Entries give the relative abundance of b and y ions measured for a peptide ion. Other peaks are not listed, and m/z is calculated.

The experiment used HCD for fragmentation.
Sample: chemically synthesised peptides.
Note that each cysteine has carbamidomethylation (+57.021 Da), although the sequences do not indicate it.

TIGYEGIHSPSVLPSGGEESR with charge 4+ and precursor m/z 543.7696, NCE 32
> 175.119|7% [y1]
> 215.139|40% [b2]
> 262.151|4% [y2]
> 272.160|9% [b3]
> 289.132|2% [y5++]
> 317.643|3% [y6++]
> 391.194|20% [y3]
> 409.686|100% [y8++]
> 466.228|6% [y9++]
> 520.236|11% [y4]
> 564.266|2% [b5]
> 571.777|9% [b11++]
> 577.258|18% [y5]
> 607.804|5% [y12++]
> 621.312|11% [b12++]
> 634.279|51% [y6]
> 721.311|63% [y7]
> 734.372|3% [b7]
> 818.364|79% [y8]
> 931.448|2% [y9]
> 958.463|7% [b9]
> 999.476|7% [b20++]
> 1142.548|11% [b11]
> 1241.616|11% [b12]

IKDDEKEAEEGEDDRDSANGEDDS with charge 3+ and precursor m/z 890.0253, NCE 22
> 106.050|8% [y1]
> 221.077|35% [y2]
> 242.186|25% [b2]
> 336.104|39% [y3]
> 357.213|7% [b3]
> 465.146|10% [y4]
> 465.232|4% [b8++]
> 472.240|24% [b4]
> 522.168|32% [y5]
> 529.754|14% [b9++]
> 594.275|32% [b10++]
> 601.283|9% [b5]
> 622.786|12% [b11++]
> 636.211|28% [y6]
> 648.235|3% [y12++]
> 687.307|25% [b12++]
> 707.248|9% [y7]
> 729.378|6% [b6]
> 741.267|4% [y14++]
> 744.820|40% [b13++]
> 794.280|13% [y8]
> 802.334|23% [b14++]
> 805.788|7% [y15++]
> 858.420|7% [b7]
> 870.309|7% [y16++]
> 880.384|17% [b15++]
> 905.828|5% [y17++]
> 909.307|3% [y9]
> 929.457|6% [b8]
> 937.898|37% [b16++]
> 970.349|3% [y18++]
> 981.414|24% [b17++]
> 1016.933|80% [b18++]
> 1034.396|6% [y19++]
> 1058.500|7% [b9]
> 1065.408|13% [y10]
> 1073.954|100% [b19++]
> 1098.918|17% [y20++]
> 1102.465|33% [b20++]
> 1156.431|10% [y21++]
> 1166.986|99% [b21++]
> 1180.435|13% [y11]
> 1187.543|7% [b10]
> 1213.945|71% [y22++]
> 1224.500|46% [b22++]
> 1277.992|4% [y23++]
> 1282.013|11% [b23++]
> 1295.462|6% [y12]
> 1481.526|5% [y14]

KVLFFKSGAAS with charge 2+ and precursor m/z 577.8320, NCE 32
> 106.050|14% [y1]
> 177.087|20% [y2]
> 228.171|39% [b2]
> 248.124|1% [y3]
> 305.146|1% [y4]
> 341.255|33% [b3]
> 392.178|7% [y5]
> 454.274|2% [b8++]
> 488.323|19% [b4]
> 489.792|5% [b9++]
> 520.273|57% [y6]
> 525.311|7% [b10++]
> 635.392|21% [b5]
> 667.341|67% [y7]
> 763.487|7% [b6]
> 814.409|68% [y8]
> 907.540|2% [b8]
> 927.493|100% [y9]
> 978.577|10% [b9]
> 1026.562|25% [y10]
> 1049.614|3% [b10]

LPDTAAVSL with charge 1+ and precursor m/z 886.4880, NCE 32
> 211.144|8% [b2]
> 219.134|7% [y2]
> 318.202|2% [y3]
> 326.171|16% [b3]
> 427.219|26% [b4]
> 498.256|42% [b5]
> 569.293|100% [b6]
> 668.361|42% [b7]
> 755.393|12% [b8]
> 773.404|8% [y8]

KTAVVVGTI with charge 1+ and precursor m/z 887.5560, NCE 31
> 230.150|8% [b2]
> 290.171|4% [y3]
> 301.187|6% [b3]
> 389.239|4% [y4]
> 400.255|52% [b4]
> 488.308|3% [y5]
> 499.324|100% [b5]
> 598.392|78% [b6]
> 655.414|23% [b7]
> 756.461|26% [b8]

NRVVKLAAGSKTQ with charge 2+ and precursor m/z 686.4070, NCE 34
> 147.076|18% [y1]
> 248.124|30% [y2]
> 271.151|9% [b2]
> 370.220|5% [b3]
> 376.219|16% [y3]
> 391.256|1% [b7++]
> 426.774|3% [b8++]
> 452.267|5% [y9++]
> 455.285|2% [b9++]
> 463.251|6% [y4]
> 469.288|23% [b4]
> 498.801|6% [b10++]
> 520.273|11% [y5]
> 562.849|100% [b11++]
> 597.383|19% [b5]
> 613.372|64% [b12++]
> 629.385|3% [y12++]
> 662.347|11% [y7]
> 710.467|21% [b6]
> 775.431|3% [y8]
> 781.504|23% [b7]
> 852.541|25% [b8]
> 903.526|4% [y9]
> 909.563|24% [b9]
> 996.595|20% [b10]
> 1002.594|2% [y10]
> 1124.690|28% [b11]

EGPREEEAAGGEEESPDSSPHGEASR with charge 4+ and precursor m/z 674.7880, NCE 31
> 175.119|6% [y1]
> 187.071|10% [b2]
> 262.151|3% [y2]
> 284.124|3% [b3]
> 328.659|2% [y6++]
> 333.188|8% [y3]
> 349.659|4% [b6++]
> 377.186|15% [y7++]
> 380.507|15% [y11+++]
> 409.518|5% [y12+++]
> 414.180|21% [b7++]
> 420.702|4% [y8++]
> 449.699|46% [b8++]
> 464.218|16% [y9++]
> 485.217|27% [b9++]
> 513.728|15% [b10++]
> 519.252|20% [y5]
> 521.731|7% [y10++]
> 542.239|12% [b11++]
> 569.268|3% [b5]
> 570.257|100% [y11++]
> 600.254|4% [y18+++]
> 606.760|36% [b12++]
> 613.773|72% [y12++]
> 656.311|10% [y6]
> 671.281|24% [b13++]
> 678.295|38% [y13++]
> 698.310|8% [b6]
> 735.803|14% [b14++]
> 742.816|30% [y14++]
> 753.364|40% [y7]
> 779.319|9% [b15++]
> 807.337|10% [y15++]
> 812.334|5% [b24+++]
> 827.353|17% [b7]
> 835.848|12% [y16++]
> 840.396|8% [y8]
> 864.359|31% [y17++]
> 898.390|26% [b8]
> 899.877|5% [y18++]
> 927.428|15% [y9]
> 969.427|30% [b9]
> 1026.449|13% [b10]
> 1083.470|14% [b11]
> 1139.508|20% [y11]
> 1212.513|8% [b12]